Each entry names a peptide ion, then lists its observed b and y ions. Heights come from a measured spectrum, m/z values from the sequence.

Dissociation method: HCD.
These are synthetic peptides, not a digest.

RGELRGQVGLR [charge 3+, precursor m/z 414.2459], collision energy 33
175.119 | 78.0 (y1+),
214.130 | 9.0 (b2+),
222.650 | 1.0 (y4++),
288.203 | 4.0 (y2+),
306.682 | 22.0 (b5++),
335.193 | 7.0 (b6++),
343.172 | 70.0 (b3+),
345.224 | 60.0 (y3+),
393.241 | 4.0 (y7++),
399.222 | 27.0 (b7++),
444.293 | 42.0 (y4+),
448.757 | 10.0 (b8++),
449.783 | 100.0 (y8++),
456.257 | 26.0 (b4+),
477.267 | 84.0 (b9++),
514.304 | 10.0 (y9++),
533.809 | 33.0 (b10++),
542.815 | 100.0 (y10++),
572.352 | 10.0 (y5+),
612.358 | 22.0 (b5+),
629.373 | 47.0 (y6+),
669.379 | 10.0 (b6+),
797.438 | 2.0 (b7+),
953.528 | 1.0 (b9+)

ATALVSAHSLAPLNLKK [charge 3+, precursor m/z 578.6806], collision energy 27
147.113 | 2.0 (y1+),
173.092 | 19.0 (b2+),
244.129 | 6.0 (b3+),
275.208 | 2.0 (y2+),
356.739 | 7.0 (y6++),
357.213 | 5.0 (b4+),
392.258 | 1.0 (y7++),
456.282 | 2.0 (b5+),
502.335 | 1.0 (y4+),
560.846 | 6.0 (y10++),
596.364 | 5.0 (y11++),
615.419 | 1.0 (y5+),
639.880 | 27.0 (y12++),
689.414 | 58.0 (y13++),
712.472 | 14.0 (y6+),
745.956 | 47.0 (y14++),
781.475 | 100.0 (y15++),
783.509 | 7.0 (y7+),
831.999 | 8.0 (y16++),
896.593 | 3.0 (y8+),
951.526 | 1.0 (b10+),
983.625 | 7.0 (y9+),
1022.563 | 2.0 (b11+),
1120.684 | 3.0 (y10+)

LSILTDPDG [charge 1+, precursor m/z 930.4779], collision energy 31
201.123 | 17.0 (b2+),
288.119 | 100.0 (y3+),
314.207 | 45.0 (b3+),
403.146 | 25.0 (y4+),
427.292 | 14.0 (b4+),
504.194 | 5.0 (y5+),
528.339 | 7.0 (b5+),
617.278 | 4.0 (y6+),
643.366 | 10.0 (b6+)

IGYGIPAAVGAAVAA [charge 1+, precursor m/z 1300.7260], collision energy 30
171.113 | 7.0 (b2+),
260.160 | 3.0 (y3+),
334.176 | 9.0 (b3+),
391.198 | 100.0 (b4+),
402.235 | 12.0 (y5+),
459.256 | 23.0 (y6+),
504.282 | 46.0 (b5+),
558.325 | 18.0 (y7+),
601.334 | 9.0 (b6+),
629.362 | 5.0 (y8+),
672.372 | 29.0 (b7+),
743.409 | 39.0 (b8+),
797.452 | 81.0 (y10+),
842.477 | 37.0 (b9+),
899.499 | 11.0 (b10+),
970.536 | 23.0 (b11+),
1041.573 | 30.0 (b12+),
1140.641 | 12.0 (b13+),
1211.678 | 6.0 (b14+)

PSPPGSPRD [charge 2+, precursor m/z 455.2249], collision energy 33
185.092 | 12.0 (b2+),
314.656 | 51.0 (y6++),
363.182 | 100.0 (y7++),
387.199 | 3.0 (y3+),
474.231 | 2.0 (y4+),
531.252 | 14.0 (y5+),
628.305 | 81.0 (y6+),
725.358 | 28.0 (y7+),
812.390 | 12.0 (y8+)

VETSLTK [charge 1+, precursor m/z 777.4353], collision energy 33
147.113 | 33.0 (y1+),
229.118 | 77.0 (b2+),
248.160 | 100.0 (y2+),
330.166 | 35.0 (b3+),
361.245 | 36.0 (y3+),
417.198 | 28.0 (b4+),
448.277 | 49.0 (y4+),
530.282 | 13.0 (b5+),
549.324 | 82.0 (y5+),
631.330 | 14.0 (b6+),
678.367 | 22.0 (y6+)

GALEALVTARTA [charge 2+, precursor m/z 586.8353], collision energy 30
129.066 | 3.0 (b2+),
191.103 | 5.0 (y2+),
242.150 | 40.0 (b3+),
347.204 | 11.0 (y3+),
371.193 | 52.0 (b4+),
418.241 | 26.0 (y4+),
442.230 | 20.0 (b5+),
519.289 | 81.0 (y5+),
555.314 | 15.0 (b6+),
618.357 | 100.0 (y6+),
654.382 | 4.0 (b7+),
731.441 | 68.0 (y7+),
755.430 | 2.0 (b8+),
802.478 | 71.0 (y8+),
931.521 | 39.0 (y9+),
982.568 | 4.0 (b10+)

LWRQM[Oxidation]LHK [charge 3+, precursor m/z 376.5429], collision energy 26
147.113 | 11.0 (y1+),
284.172 | 6.0 (y2+),
300.171 | 2.0 (b2+),
366.187 | 1.0 (b5++),
397.256 | 2.0 (y3+),
414.729 | 24.0 (y6++),
491.258 | 2.0 (b7++),
507.769 | 100.0 (y7++),
584.330 | 1.0 (b4+),
731.366 | 9.0 (b5+),
844.450 | 2.0 (b6+)

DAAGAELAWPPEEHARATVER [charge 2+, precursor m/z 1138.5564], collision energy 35
175.119 | 92.9 (y1+),
187.071 | 8.9 (b2+),
258.108 | 32.2 (b3+),
304.162 | 8.9 (y2+),
315.130 | 30.3 (b4+),
386.167 | 41.1 (b5+),
515.210 | 41.1 (b6+),
575.315 | 23.2 (y5+),
628.294 | 33.9 (b7+),
647.829 | 10.7 (y11++),
696.355 | 100.0 (y12++),
699.331 | 14.3 (b8+),
789.395 | 30.3 (y13++),
824.913 | 16.1 (y14++),
881.455 | 35.7 (y15++),
939.512 | 8.9 (y8+),
1081.043 | 53.6 (y20++)

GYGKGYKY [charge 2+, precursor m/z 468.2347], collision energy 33
182.081 | 92.0 (y1+),
221.092 | 34.0 (b2+),
278.114 | 10.0 (b3+),
310.176 | 43.0 (y2+),
329.682 | 6.0 (y5++),
358.192 | 27.0 (y6++),
406.208 | 46.0 (b4+),
439.724 | 24.0 (y7++),
463.230 | 18.0 (b5+),
473.239 | 7.0 (y3+),
530.261 | 39.0 (y4+),
626.293 | 29.0 (b6+),
715.377 | 100.0 (y6+),
754.388 | 13.0 (b7+)